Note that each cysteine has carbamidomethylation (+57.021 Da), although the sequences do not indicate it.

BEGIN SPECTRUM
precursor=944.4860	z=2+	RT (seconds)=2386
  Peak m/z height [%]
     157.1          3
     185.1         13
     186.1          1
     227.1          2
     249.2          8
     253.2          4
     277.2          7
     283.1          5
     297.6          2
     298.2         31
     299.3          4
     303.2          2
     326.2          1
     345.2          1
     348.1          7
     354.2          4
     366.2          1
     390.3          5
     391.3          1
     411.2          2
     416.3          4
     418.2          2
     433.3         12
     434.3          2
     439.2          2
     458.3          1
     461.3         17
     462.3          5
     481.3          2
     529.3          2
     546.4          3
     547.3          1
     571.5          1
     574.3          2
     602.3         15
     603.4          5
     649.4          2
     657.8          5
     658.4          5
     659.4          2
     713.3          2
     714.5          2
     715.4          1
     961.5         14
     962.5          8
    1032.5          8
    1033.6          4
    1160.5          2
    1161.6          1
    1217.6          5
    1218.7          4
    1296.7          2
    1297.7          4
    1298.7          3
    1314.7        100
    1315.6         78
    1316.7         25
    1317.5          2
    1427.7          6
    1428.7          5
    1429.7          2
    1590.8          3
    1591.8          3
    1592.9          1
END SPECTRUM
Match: AILYIPGQAPFDYYTR
Confidence: confident
PTMs: none | Calculated monoisotopic mass: 1886.9567 Da | Bond coverage: 10 of 15 | Precursor neutral mass: 1886.957 Da
Peak assignments: y11 1314.7 | y11 iso1 1315.6 | b3 298.2 | b4 461.3 | y4 602.3 | y7 961.5 | b2 185.1 | a4 433.3 | y8 1032.5 | y7 iso1 962.5 | y12 1427.7 | y12 iso1 1428.7 | y4 iso1 603.4 | b4 iso1 462.3 | y10 1217.6 | y11++ 657.8 | y8 iso1 1033.6 | y10 iso1 1218.7 | y11-NH3 1297.7 | y13 1590.8 | y13 iso1 1591.8 | a5 546.4 | y11-NH3 iso1 1298.7 | y12++ 714.5 | y9 1160.5 | y3 439.2 | b5 574.3 | y9 iso1 1161.6

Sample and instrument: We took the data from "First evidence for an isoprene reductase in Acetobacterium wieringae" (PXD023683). Pooled cell aggregates bead-beaten, 30 kDa filter washed, FASP with DTT/iodoacetamide and trypsin; nanoLC C18 30 min gradient, Orbitrap Fusion Lumos positive ESI data-dependent acquisition, label-free. Conditions of this sample: organism: enrichment culture (Acetobacterium wieringae and Comamonas sp.); material: cells; medium: H2/bicarbonate minimal medium; treatment: isoprene; time: 10 days. Protease for the digest: trypsin. Fragmentation by HCD; spectra measured on Orbitrap Fusion Lumos. Fragment tolerance: 0.5 m/z.